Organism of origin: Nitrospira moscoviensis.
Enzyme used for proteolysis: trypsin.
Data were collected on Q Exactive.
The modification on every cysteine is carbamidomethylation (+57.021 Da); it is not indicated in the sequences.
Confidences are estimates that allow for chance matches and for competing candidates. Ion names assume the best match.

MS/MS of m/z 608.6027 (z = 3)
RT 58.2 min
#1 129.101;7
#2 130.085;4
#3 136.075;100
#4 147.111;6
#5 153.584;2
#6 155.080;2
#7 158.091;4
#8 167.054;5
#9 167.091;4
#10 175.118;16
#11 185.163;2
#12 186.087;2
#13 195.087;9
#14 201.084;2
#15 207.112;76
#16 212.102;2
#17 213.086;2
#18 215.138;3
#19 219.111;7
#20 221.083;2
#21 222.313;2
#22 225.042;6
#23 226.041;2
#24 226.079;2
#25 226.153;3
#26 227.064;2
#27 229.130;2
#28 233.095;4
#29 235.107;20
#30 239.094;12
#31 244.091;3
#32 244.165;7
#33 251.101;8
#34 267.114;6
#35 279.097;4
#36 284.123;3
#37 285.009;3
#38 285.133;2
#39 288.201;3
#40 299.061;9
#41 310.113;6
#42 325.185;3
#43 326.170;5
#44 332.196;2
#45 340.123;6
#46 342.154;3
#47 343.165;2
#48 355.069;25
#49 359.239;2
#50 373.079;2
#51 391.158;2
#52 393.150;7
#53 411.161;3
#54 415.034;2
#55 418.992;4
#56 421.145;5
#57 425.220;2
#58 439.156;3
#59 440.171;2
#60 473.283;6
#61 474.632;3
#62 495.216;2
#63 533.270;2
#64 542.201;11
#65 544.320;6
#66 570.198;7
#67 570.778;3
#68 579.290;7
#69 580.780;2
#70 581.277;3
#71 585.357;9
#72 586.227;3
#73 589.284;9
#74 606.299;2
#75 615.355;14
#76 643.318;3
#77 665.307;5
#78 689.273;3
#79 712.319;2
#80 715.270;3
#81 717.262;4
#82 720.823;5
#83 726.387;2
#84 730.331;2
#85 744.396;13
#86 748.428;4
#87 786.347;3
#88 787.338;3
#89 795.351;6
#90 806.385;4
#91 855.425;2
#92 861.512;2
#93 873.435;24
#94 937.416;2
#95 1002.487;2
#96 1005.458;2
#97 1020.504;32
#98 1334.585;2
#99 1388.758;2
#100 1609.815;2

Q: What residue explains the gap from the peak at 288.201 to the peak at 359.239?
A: Difference 71.038, in line with alanine (A) (residue mass 71.037).

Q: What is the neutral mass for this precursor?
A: 1822.786 Da, where the mass equals 3 times (m/z − 1.00728).

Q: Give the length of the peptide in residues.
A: A total of 16 residues.

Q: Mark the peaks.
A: 175.118 = y1, 288.201 = y2, 359.239 = y3, 473.283 = y4, 544.320 = y5, 615.355 = y6, 744.396 = y7, 873.435 = y8, 1020.504 = y9, 579.290 = y10(2+), 665.307 = y12(2+), 795.351 = y14(2+), 235.107 = b2, 158.091 = y1-17, 726.387 = y7-18, 855.425 = y8-18, 1002.487 = y9-18, 570.778 = y10-17(2+), 720.823 = y13-18(2+), 786.347 = y14-18(2+), 207.112 = a2, 167.091 = int GH-28, 186.087 = int AN, 195.087 = int GH, 285.133 = int HF, 310.113 = int DGH, 342.154 = int GHF, 439.156 = int EDGH, 136.075 = immonium Y

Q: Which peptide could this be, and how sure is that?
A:
#1 AYMEDGHFEEAANALR (confidence 99%)

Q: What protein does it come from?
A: Uncharacterized protein (NITMOv2_3600, A0A0K2GHA6), residues 29 to 44.

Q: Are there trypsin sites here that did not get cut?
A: No.

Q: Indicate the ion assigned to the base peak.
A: At m/z 136.075: immonium Y, corresponding to the immonium ion of tyrosine.

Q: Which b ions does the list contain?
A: b2.